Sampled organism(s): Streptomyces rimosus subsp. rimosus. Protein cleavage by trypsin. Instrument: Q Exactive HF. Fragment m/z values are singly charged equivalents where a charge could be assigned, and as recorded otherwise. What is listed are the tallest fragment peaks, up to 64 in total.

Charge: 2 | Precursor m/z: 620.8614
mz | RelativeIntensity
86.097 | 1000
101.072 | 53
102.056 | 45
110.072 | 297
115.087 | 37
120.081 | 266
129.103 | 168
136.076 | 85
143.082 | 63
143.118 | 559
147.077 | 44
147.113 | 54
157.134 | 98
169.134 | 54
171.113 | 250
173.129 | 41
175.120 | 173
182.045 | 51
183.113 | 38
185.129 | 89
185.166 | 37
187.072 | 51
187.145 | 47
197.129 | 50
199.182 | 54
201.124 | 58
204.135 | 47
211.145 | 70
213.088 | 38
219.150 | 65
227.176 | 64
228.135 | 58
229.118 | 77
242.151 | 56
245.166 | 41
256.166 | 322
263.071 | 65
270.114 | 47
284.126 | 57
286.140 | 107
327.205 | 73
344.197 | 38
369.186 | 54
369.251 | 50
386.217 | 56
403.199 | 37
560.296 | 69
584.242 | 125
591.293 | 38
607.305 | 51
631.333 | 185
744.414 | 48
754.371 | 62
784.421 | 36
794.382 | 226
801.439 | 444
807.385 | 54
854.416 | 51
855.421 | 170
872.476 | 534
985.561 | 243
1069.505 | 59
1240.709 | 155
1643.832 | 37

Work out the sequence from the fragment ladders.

Precursor record: m/z 620.8614 | charge 2+ | neutral mass 1239.708 Da.

y series, C-terminal residue first, counted from water plus a proton (19.018):
y1 175.120: +156.102 = R
y ion 560.296: +385.176 = a gap of unknown composition
y ion 631.333: +71.037 = A
y ion 744.414: +113.081 = L/I
y ion 801.439: +57.025 = G
y ion 872.476: +71.037 = A
y ion 985.561: +113.085 = L/I
From the end of the y ladder to the whole peptide (MH+): 255.15 = a gap that may be R + V (this step gives no order)

b ions read from the N-terminal end; the starting point is a proton (1.007):
b2 143.082: +142.075 = possibly A + A
b3 256.166: +113.084 = L/I
b4 369.251: +113.085 = L/I

The steps fix [142.075 Da]LLAGLA[385.176 Da]R, where a mass stands for residues that they leave open. Leu and Ile weigh the same, so both are written L.

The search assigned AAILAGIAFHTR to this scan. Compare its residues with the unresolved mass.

- AA: calculated 142.074, observed 142.075
- FHT: calculated 385.175, observed 385.176
Whole peptide: calculated 1239.709 Da, measured 1239.708.

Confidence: 0.99
Ions assigned: 86.10 immonium L/I; 143.12 internal GI-CO; 872.48 y(8); 801.44 y(7); 256.17 b(3); 110.07 immonium H; 120.08 immonium F; 171.11 internal GI; 985.56 y(9); 631.33 y(5); 175.12 y(1); 157.13 internal AI-CO; 185.13 internal AI; 560.30 y(4); 227.18 internal IL; 143.08 b(2); 242.15 internal LAG; 199.18 internal IL-CO; 369.25 b(4); 744.41 y(6); 115.09 a(2)